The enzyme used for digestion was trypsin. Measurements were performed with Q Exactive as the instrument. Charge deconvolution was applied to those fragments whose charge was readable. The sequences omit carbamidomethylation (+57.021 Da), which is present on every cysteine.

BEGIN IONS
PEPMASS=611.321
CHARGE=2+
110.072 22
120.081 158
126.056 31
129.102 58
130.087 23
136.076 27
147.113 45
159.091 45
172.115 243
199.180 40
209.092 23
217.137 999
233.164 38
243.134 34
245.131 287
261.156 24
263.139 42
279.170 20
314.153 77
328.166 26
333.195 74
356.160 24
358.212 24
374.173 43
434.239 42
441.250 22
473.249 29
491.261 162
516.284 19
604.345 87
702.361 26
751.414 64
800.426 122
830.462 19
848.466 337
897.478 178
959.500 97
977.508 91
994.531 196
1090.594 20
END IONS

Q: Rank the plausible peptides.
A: MIEPFLGTWK
How sure: confident

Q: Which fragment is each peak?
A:
ion	m/z
y(1) +K	147.113
y(2) +W	333.195
y(3) +T	434.239
y(4) +G	491.261
y(5) +L	604.345
y(6) +F	751.414
y(7) +P	848.466
y(8) +E	977.508
y(9) +I	1090.594
b(2) +MI	245.131
b(3) +E	374.173
y(1)-H2O	129.102
y(1)-NH3	130.087
y(4)-H2O	473.249
y(7)-H2O	830.462
y(8)-H2O	959.500
b(3)-H2O	356.160
a(2)	217.137
internal IE	243.134
internal PFL	358.212
internal PFLGT	516.284
internal PFLGTW	702.361
Imm-F	120.081
Imm-W	159.091

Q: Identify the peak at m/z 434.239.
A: What appears at m/z 434.239 is y(3), namely the last 3 residues (TWK), charge 1+.

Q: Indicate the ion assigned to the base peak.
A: Peak at m/z 217.137, assigned a(2): the first 2 residues (MI), charge 1+, minus CO.

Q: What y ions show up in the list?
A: y1, y2, y3, y4, y5, y6, y7, y8 and y9.